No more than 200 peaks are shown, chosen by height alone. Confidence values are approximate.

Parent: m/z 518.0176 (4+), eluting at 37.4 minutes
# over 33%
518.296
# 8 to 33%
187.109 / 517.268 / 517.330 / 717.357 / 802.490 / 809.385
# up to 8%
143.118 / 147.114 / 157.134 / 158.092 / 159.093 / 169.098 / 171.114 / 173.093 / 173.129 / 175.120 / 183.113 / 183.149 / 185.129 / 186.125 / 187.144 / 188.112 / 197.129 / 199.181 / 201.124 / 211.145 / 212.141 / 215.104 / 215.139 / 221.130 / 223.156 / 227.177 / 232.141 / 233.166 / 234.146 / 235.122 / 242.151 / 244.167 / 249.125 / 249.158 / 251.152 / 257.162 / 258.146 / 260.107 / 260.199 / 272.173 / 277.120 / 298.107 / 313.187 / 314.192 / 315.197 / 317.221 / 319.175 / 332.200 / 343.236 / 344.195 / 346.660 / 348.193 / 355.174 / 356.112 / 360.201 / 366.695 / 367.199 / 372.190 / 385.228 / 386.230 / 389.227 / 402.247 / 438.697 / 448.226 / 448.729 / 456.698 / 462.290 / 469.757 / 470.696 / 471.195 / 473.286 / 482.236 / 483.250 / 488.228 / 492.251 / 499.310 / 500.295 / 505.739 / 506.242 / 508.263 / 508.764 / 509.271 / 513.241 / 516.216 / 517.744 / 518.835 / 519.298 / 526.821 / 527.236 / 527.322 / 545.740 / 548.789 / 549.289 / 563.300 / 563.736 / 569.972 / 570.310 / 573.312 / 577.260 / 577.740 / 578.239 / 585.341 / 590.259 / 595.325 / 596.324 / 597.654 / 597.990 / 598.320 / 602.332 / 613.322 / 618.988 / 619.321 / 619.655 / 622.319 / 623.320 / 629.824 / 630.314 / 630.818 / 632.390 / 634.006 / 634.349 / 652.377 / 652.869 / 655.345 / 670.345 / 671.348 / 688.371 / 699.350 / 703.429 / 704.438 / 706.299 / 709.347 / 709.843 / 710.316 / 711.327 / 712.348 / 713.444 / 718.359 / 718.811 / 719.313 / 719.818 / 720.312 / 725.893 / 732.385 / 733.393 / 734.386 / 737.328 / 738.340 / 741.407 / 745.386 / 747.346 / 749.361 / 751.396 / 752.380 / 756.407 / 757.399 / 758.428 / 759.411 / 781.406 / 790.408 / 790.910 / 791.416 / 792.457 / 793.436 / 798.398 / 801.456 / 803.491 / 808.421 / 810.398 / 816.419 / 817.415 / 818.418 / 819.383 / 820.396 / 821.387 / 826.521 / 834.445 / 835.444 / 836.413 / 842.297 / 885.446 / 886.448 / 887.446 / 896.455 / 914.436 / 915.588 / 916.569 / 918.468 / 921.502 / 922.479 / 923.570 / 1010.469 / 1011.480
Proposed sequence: DVM[Oxidation]KEM[Oxidation]GGHHIVALC[Carbamidomethyl]VLK
Probability correct: 99%
Modifications: oxidation on M3, oxidation on M6 and carbamidomethylation on C15
Mass error: +7.0 ppm
Bond coverage: 12 of 17
Protein: Hypoxanthine-guanine phosphoribosyltransferase (HPRT1, P00492)
Organism: Homo sapiens
Precursor neutral mass: 2068.041 Da
Order taken from the database: D1-V2, G7-H9, L14-V16
Peak labels: 147.11 y1, 187.11 a2, 188.11 a2 13C, 215.10 b2, 260.20 y2, 526.82 y9^2, 527.32 y9^2 13C, 569.97 y15^3, 570.31 y15^3 13C, 577.74 b10^2, 578.24 b10^2 13C, 618.99 y16^3, 619.32 y16^3 13C, 619.66 y16^3 13C2, 632.39 y5, 652.38 y12^2, 703.43 y6, 704.44 y6 13C, 710.32 b13-H2O^2, 725.89 y13^2, 781.41 y14-H2O^2, 790.41 y14^2, 790.91 y14^2 13C, 791.42 y14^2 13C2, 802.49 y7, 803.49 y7 13C, 915.59 y8

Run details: The sample was sourced from Homo sapiens. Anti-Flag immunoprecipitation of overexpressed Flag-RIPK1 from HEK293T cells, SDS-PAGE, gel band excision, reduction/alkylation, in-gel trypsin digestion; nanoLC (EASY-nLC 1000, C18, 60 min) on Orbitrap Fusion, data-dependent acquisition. Cleaved with trypsin. Instrument: Orbitrap Fusion (fragmentation by HCD).